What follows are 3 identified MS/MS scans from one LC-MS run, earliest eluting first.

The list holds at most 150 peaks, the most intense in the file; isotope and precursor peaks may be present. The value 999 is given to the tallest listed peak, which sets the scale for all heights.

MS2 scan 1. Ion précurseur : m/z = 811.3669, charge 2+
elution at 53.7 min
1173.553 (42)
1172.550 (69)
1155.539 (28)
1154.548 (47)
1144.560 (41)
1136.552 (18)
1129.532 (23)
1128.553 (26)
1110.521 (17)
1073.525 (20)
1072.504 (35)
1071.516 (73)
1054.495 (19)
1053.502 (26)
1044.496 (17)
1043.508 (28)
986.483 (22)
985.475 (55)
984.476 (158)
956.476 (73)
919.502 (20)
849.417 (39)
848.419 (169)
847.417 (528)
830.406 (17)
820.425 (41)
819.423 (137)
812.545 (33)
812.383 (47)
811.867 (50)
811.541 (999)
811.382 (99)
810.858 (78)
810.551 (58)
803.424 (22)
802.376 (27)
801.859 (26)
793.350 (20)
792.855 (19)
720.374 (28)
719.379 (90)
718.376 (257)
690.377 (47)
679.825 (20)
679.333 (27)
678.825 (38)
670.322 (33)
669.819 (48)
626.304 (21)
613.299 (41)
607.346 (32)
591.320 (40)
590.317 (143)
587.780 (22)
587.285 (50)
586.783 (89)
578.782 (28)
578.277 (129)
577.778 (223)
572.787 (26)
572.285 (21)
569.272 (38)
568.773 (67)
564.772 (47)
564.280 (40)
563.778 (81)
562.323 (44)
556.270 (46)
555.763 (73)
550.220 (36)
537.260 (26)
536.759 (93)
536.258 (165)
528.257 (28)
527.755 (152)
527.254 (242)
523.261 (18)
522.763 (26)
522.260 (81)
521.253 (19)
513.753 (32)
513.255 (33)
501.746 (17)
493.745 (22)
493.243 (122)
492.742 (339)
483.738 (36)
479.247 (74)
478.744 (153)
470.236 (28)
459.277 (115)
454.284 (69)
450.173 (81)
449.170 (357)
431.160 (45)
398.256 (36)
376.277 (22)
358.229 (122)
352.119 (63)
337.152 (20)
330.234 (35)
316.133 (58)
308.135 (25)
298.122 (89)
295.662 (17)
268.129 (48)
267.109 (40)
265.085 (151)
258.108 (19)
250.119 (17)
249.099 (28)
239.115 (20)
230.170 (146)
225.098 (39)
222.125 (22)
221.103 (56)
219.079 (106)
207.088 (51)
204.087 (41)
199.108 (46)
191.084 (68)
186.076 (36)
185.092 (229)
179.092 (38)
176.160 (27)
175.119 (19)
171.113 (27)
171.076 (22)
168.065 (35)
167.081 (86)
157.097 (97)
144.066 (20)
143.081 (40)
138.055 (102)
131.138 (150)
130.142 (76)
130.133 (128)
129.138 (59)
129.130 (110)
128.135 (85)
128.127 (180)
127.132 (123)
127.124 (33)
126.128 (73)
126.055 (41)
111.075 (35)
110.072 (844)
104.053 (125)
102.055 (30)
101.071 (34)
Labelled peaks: 265.085 = y2 +MD, 352.119 = y3 +S, 449.170 = y4 +P, 550.220 = y5 +T, 358.229 = b1 +(tmt)-Q, 459.277 = b2 +T, 590.317 = b3 +M, 718.376 = b4 +Q, 847.417 = b5 +E, 984.476 = b6 +H, 492.742 = b6++, 1071.516 = b7 +S, 536.258 = b7++, 1172.550 = b8 +T, 586.783 = b8++, 678.825 = b10++ +PS, 431.160 = y4-H2O, 483.738 = b6-H2O++, 1053.502 = b7-H2O, 527.254 = b7-H2O++, 1154.548 = b8-H2O, 577.778 = b8-H2O++, 626.304 = b9-H2O++, 669.819 = b10-H2O++, 330.234 = a1, 562.323 = a3, 690.377 = a4, 819.423 = a5, 956.476 = a6, 1043.508 = a7, 1144.560 = a8, 801.859 = precursor-H2O++, 810.858 = precursor++, 157.097 = internal-PS-CO, 167.081 = internal-PS-H2O, 171.113 = internal-TP-CO, 185.092 = internal-PS, 191.084 = internal-SM-CO, 199.108 = internal-TP, 207.088 = internal-HS-H2O, 219.079 = internal-SM, 225.098 = internal-HS, 239.115 = internal-EH-CO, 249.099 = internal-EH-H2O, 258.108 = internal-QE, 267.109 = internal-EH, 298.122 = internal-PSM-H2O, 316.133 = internal-PSM, 101.071 = immonium Q, 102.055 = immonium E, 104.053 = immonium M, 110.072 = immonium H, 230.170 = intact tag, 126.128 = reporter ion, 127.124 = reporter ion, 127.132 = reporter ion, 128.127 = reporter ion, 128.135 = reporter ion, 129.130 = reporter ion, 129.138 = reporter ion, 130.133 = reporter ion, 130.142 = reporter ion, 131.138 = reporter ion, 111.075 = immonium H isotope, 450.173 = y4 isotope, 493.243 = b6++ isotope, 493.745 = b6++ 2nd isotope, 527.755 = b7-H2O++ isotope, 528.257 = b7-H2O++ 2nd isotope, 536.759 = b7++ isotope, 537.260 = b7++ 2nd isotope, 578.277 = b8-H2O++ isotope, 578.782 = b8-H2O++ 2nd isotope, 587.285 = b8++ isotope, 591.320 = b3 isotope, 670.322 = b10-H2O++ isotope, 679.333 = b10++ isotope, 719.379 = b4 isotope, 820.425 = a5 isotope, 848.419 = b5 isotope, 849.417 = b5 2nd isotope, 985.475 = b6 isotope, 986.483 = b6 2nd isotope, 1173.553 = b8 isotope
First choice: (tmt)-QTMQEHSTPSMD with an M+1 precursor
How sure: confident
Protein: Complement C1s subcomponent (C1S, A0A8I3PUL5)
Taxon: Canis lupus
Stretches of unproven order: M11-D12

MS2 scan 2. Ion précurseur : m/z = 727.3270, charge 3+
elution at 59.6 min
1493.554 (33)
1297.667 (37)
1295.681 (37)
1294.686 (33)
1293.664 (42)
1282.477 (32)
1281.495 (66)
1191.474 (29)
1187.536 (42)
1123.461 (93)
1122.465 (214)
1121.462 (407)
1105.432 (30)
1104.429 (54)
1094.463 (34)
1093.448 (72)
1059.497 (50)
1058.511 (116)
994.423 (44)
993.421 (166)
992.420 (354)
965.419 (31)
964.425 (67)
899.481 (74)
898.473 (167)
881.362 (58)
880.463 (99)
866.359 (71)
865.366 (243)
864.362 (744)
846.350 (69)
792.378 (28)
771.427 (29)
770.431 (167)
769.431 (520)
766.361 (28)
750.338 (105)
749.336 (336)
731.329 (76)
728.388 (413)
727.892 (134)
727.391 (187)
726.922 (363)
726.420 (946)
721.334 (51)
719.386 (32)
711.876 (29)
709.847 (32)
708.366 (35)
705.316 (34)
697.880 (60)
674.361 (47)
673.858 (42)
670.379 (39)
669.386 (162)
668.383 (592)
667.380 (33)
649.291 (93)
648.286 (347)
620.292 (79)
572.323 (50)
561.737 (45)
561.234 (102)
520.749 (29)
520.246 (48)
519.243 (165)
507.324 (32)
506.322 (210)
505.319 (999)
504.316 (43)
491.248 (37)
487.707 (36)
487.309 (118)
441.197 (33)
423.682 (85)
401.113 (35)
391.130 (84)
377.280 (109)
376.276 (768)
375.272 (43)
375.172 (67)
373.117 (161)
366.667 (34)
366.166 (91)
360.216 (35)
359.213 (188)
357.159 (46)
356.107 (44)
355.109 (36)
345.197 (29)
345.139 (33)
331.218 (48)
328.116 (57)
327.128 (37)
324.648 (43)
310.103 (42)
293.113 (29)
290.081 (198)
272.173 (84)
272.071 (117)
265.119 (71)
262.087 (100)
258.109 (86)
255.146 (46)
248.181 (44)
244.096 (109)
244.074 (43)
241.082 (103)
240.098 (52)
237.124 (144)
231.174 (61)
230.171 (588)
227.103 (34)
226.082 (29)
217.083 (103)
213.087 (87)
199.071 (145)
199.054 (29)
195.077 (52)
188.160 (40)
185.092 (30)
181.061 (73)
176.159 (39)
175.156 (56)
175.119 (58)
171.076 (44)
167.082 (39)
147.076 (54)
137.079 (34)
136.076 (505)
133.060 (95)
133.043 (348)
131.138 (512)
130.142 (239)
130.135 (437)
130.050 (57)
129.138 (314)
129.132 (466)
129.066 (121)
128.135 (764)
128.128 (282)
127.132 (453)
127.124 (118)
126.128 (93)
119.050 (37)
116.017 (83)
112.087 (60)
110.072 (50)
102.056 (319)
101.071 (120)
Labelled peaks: 376.276 = y1 +K(tmt), 505.319 = y2 +E, 668.383 = y3 +Y, 769.431 = y4 +T, 898.473 = y5 +E, 1058.511 = y6 +C(cam), 1187.536 = y7 +E, 359.213 = b1 +(tmt)-E, 519.243 = b2 +C(cam), 648.286 = b3 +E, 749.336 = b4 +T, 864.362 = b5 +D, 992.420 = b6 +Q, 1121.462 = b7 +E, 1281.495 = b8 +C(cam), 487.309 = y2-H2O, 880.463 = y5-H2O, 731.329 = b4-H2O, 846.350 = b5-H2O, 1104.429 = b7-NH3, 331.218 = a1, 491.248 = a2, 620.292 = a3, 964.425 = a6, 199.071 = internal-TD-H2O, 217.083 = internal-TD, 237.124 = internal-TY-CO, 240.098 = internal-QE-H2O, 244.096 = internal-DQ, 258.109 = internal-QE, 262.087 = internal-C(cam)E-CO, 265.119 = internal-TY, 272.071 = internal-C(cam)E-H2O, 290.081 = internal-C(cam)E, 293.113 = internal-YE, 327.128 = internal-TDQ-H2O, 345.139 = internal-TDQ, 373.117 = internal-C(cam)ET-H2O, 391.130 = internal-C(cam)ET, 101.071 = immonium Q, 102.056 = immonium E, 133.043 = immonium C(cam), 136.076 = immonium Y, 230.171 = intact tag, 126.128 = reporter ion, 127.124 = reporter ion, 127.132 = reporter ion, 128.128 = reporter ion, 128.135 = reporter ion, 129.132 = reporter ion, 129.138 = reporter ion, 130.135 = reporter ion, 130.142 = reporter ion, 131.138 = reporter ion, 137.079 = immonium Y isotope, 231.174 = intact tag isotope, 360.216 = b1 isotope, 377.280 = y1 isotope, 506.322 = y2 isotope, 507.324 = y2 2nd isotope, 520.246 = b2 isotope, 649.291 = b3 isotope, 669.386 = y3 isotope, 750.338 = b4 isotope, 770.431 = y4 isotope, 771.427 = y4 2nd isotope, 865.366 = b5 isotope, 899.481 = y5 isotope, 993.421 = b6 isotope, 994.423 = b6 2nd isotope, 1105.432 = b7-NH3 isotope, 1122.465 = b7 isotope, 1123.461 = b7 2nd isotope
First choice: (tmt)-EC(cam)ETDQEC(cam)ETYEK(tmt) with an M+1 precursor
How sure: confident
Protein: WAP, Kazal, immunoglobulin, Kunitz and NTR domain-containing protein 2 (WFIKKN2, A0A8C0NKQ9)
Taxon: Canis lupus
Stretches of unproven order: none

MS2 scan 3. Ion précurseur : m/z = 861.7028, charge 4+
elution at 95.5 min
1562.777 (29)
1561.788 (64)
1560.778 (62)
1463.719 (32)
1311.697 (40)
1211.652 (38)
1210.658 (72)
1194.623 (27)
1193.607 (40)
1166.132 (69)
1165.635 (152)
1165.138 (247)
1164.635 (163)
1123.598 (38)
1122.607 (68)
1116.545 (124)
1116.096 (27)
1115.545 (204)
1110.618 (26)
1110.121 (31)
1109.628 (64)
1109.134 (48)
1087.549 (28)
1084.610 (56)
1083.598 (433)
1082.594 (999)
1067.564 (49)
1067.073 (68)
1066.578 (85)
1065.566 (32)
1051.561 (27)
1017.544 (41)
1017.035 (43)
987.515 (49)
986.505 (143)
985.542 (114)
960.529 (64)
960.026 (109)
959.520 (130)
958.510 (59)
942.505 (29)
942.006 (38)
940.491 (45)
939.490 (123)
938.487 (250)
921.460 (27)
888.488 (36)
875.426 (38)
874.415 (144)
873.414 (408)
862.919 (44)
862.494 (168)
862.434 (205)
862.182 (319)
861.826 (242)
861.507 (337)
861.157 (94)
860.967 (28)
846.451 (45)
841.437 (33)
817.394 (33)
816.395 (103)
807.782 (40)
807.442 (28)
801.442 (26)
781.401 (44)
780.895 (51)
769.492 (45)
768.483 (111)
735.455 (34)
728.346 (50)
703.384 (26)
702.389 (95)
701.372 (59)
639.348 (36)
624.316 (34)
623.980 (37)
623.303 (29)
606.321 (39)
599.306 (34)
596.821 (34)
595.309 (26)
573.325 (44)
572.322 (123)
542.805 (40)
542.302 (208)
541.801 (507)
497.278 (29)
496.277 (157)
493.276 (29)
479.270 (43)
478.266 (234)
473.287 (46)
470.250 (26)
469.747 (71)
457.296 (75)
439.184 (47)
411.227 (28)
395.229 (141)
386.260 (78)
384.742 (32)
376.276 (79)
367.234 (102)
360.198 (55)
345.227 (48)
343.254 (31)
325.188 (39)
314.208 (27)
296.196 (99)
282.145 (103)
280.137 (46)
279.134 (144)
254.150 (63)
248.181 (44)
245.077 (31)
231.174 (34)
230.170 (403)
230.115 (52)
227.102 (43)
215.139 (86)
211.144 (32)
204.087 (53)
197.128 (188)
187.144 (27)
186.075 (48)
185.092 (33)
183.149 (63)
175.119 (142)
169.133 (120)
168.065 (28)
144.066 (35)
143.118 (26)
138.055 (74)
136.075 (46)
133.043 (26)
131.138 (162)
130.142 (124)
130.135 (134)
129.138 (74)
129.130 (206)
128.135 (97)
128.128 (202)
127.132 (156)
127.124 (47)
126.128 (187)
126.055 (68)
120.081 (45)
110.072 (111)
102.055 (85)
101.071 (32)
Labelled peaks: 175.119 = y1 +R, 599.306 = y5, 728.346 = y6 +E, 841.437 = y7 +L, 938.487 = y8 +P, 469.747 = y8++, 1051.561 = y9 +L, 1122.607 = y10 +A, 1463.719 = y13 +PED, 1560.778 = y14 +P, 780.895 = y14++, 959.520 = y15++ +K(tmt), 1017.035 = y16++ +D, 1066.578 = y17++ +V, 1116.096 = y18++ +V, 1164.635 = y19++ +P, 386.260 = b2 +(tmt)-GV, 457.296 = b3 +A, 572.322 = b4 +D, 701.372 = b5 +E, 816.395 = b6 +D, 873.414 = b7 +G, 986.505 = b8 +L, 1115.545 = b9 +E, 942.006 = b14++, 921.460 = y8-NH3, 958.510 = a8, 1087.549 = a9, 296.196 = internal-PVV, 411.227 = internal-PVVD, 439.184 = internal-PPED, 623.303 = internal-PPEDAL, 768.483 = internal-PVVDK(tmt), 102.055 = immonium E, 110.072 = immonium H, 230.170 = intact tag, 126.128 = reporter ion, 127.124 = reporter ion, 127.132 = reporter ion, 128.128 = reporter ion, 128.135 = reporter ion, 129.130 = reporter ion, 129.138 = reporter ion, 130.135 = reporter ion, 130.142 = reporter ion, 131.138 = reporter ion, 231.174 = intact tag isotope, 470.250 = y8++ isotope, 573.325 = b4 isotope, 769.492 = internal-PVVDK(tmt) isotope, 781.401 = y14++ isotope, 817.394 = b6 isotope, 874.415 = b7 isotope, 875.426 = b7 2nd isotope, 939.490 = y8 isotope, 940.491 = y8 2nd isotope, 942.505 = b14++ isotope, 960.026 = y15++ isotope, 960.529 = y15++ 2nd isotope, 987.515 = b8 isotope, 1017.544 = y16++ isotope, 1067.073 = y17++ isotope, 1116.545 = b9 isotope, 1165.138 = y19++ isotope, 1165.635 = y19++ 2nd isotope, 1166.132 = y19++ 3rd isotope, 1561.788 = y14 isotope
First choice: (tmt)-GVADEDGLEPVVDK(tmt)PPEDALPLEMVGHR with an M+1 precursor
How sure: confident
Protein: Inter-alpha-trypsin inhibitor heavy chain H1 (ITIH1, A0A8I3Q1V1)
Taxon: Canis lupus
Stretches of unproven order: G1-V2, P16-D18, M24-H27

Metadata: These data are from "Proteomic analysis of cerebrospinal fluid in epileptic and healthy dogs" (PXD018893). The biological material was derived from Canis lupus familiaris. Cerebrospinal fluid proteomes of healthy dogs, dogs with idiopathic epilepsy with or without antiepileptic medication, and dogs with seizures due to structural brain abnormalities were compared. Individual samples were TMT-labelled and multiplexed with a pooled internal standard. Experimental condition: material: cerebrospinal fluid. The peptides result from digestion with trypsin. For these measurements the instrument was Q Exactive Plus.